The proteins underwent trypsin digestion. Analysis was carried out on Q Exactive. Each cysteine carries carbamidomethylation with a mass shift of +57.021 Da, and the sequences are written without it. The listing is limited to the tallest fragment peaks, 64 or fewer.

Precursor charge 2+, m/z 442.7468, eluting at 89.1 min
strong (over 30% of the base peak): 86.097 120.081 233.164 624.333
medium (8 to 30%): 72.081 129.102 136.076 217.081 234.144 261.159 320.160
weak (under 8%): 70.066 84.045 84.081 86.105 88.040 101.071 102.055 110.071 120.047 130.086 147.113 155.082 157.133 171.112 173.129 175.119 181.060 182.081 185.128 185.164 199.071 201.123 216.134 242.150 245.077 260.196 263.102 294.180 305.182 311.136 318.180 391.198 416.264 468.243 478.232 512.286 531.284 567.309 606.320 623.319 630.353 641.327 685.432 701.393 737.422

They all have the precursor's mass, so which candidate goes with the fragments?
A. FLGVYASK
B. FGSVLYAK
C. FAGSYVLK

Final answer: A, FLGVYASK. Ion matches (b and y): 9 for A, 3 for B and 4 for C.

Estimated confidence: very high, 99%
Matched peaks: 147.11 y1 | 234.14 y2 | 305.18 y3 | 468.24 y4 | 567.31 y5 | 624.33 y6 | 737.42 y7 | 261.16 b2 | 318.18 b3 | 129.10 y1-H2O | 130.09 y1-NH3 | 216.13 y2-H2O | 606.32 y6-H2O | 233.16 a2 | 171.11 int LG | 320.16 int GVY | 391.20 int GVYA | 72.08 V immonium | 84.08 K-NH3 immonium | 86.10 L/I immonium | 120.08 F immonium | 136.08 Y immonium